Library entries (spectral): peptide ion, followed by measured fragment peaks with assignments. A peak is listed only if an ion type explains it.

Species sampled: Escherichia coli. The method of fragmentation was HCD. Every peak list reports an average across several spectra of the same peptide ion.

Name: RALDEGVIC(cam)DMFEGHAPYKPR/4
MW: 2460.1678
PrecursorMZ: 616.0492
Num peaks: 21
175.119 15 y1
185.128 13 internal AL
272.172 19 y2
276.065 14 internal C(cam)D
401.165 8 internal DEGV
456.256 20 b4
601.309 23 y10^2+
642.320 84 b6
660.383 56 y5
666.830 23 y11^2+
713.394 45 a7
724.342 37 y12^2+
731.419 29 y6
741.387 100 b7
804.357 65 y13^2+
826.478 11 a8
854.472 24 b8
860.901 21 y14^2+
925.499 18 y8
1054.542 12 y9
1201.604 10 y10
Match confidence: very high